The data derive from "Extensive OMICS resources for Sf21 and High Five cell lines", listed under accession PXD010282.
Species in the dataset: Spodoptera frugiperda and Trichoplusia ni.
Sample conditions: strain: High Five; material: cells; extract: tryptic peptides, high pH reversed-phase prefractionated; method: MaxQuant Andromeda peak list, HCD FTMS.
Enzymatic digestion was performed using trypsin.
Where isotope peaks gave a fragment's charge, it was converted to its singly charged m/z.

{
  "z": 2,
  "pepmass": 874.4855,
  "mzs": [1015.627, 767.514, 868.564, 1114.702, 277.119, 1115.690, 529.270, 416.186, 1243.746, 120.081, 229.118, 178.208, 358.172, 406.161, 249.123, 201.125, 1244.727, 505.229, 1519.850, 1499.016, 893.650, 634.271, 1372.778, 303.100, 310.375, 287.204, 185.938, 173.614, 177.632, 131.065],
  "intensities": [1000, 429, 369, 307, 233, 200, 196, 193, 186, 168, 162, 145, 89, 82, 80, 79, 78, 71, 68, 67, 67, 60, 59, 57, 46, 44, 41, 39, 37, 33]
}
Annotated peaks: y9 at 1015.627 | y7 at 767.514 | y8 at 868.564 | y10 at 1114.702 | internal-FE at 277.119 | y11 at 1243.746 | Imm-F at 120.081 | b2 at 229.118 | b3-H2O at 358.172 | internal-FEE at 406.161 | internal-FT at 249.123 | a2 at 201.125 | b4 at 505.229 | y13 at 1519.850 | b5 at 634.271 | y12 at 1372.778
Likeliest peptide: EVFEEVFTPLVLGIR [99%]
Modified residues: none
Molecular formula: C83H130N18O23
Theoretical neutral mass: 1746.9556 Da
Precursor mass error: +0.5 ppm
Matched intensity: 73%
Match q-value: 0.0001
From protein: Ubiquitin conjugation factor E4 B (LOC113507644, A0A7E5X0Y2)
Protein positions: 445-459
Observed mass: 1746.956 Da